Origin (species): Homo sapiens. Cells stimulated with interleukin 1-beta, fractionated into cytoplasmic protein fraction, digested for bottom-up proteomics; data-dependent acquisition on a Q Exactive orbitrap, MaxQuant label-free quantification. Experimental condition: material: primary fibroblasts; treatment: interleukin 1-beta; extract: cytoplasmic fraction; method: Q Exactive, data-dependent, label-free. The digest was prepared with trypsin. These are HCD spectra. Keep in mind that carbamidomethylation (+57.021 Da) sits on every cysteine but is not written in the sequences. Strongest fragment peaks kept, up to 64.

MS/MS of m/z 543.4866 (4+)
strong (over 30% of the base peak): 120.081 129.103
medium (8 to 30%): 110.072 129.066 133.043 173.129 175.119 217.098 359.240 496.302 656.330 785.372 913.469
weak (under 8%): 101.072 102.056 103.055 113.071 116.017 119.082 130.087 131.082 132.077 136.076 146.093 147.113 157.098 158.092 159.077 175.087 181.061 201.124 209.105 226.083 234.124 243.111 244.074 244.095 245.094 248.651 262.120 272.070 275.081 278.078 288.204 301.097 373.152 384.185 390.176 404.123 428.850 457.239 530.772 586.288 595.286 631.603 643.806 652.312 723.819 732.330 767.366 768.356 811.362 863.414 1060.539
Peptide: FNQCGTCNEFKECHAIR, very high, 99%
PTMs: only the fixed ones | Chemical formula: C89H135N29O29S3 | Intensity explained: 72% | Backbone bonds with an ion: 14 of 16 | Source protein: Cathepsin Z (CTSZ, Q9UBR2) | Position in protein: 167-183 | Observed mass: 2169.917 Da
Peaks accounted for:
- 120.08: immonium F
- 110.07: immonium H
- 785.37: y6
- 656.33: y5
- 133.04: immonium C(cam)
- 175.12: y1
- 359.24: y3
- 496.30: y4
- 913.47: y7
- 530.77: y8(2+)
- 101.07: immonium Q
- 226.08: int NE-H2O
- 245.09: b2-NH3
- 262.12: b2
- 288.20: y2
- 586.29: y9-H2O(2+)
- 457.24: y7(2+)
- 1060.54: y8
- 652.31: y10(2+)
- 732.33: y11(2+)
- 373.15: b3-NH3
- 275.08: int CN
- 811.36: y13(2+)
- 158.09: y1-NH3
- 404.12: int CNE
- 102.06: immonium E
- 384.19: y6-H2O(2+)
- 243.11: int NQ
- 643.81: y10-NH3(2+)
- 767.37: y6-H2O
- 131.08: int GT-CO
- 723.82: y11-NH3(2+)
- 244.10: int NE
- 595.29: y9(2+)
- 248.65: y4(2+)
- 159.08: int GT
- 390.18: b3
- 234.12: a2
- 209.11: int HA
- 768.36: y6-NH3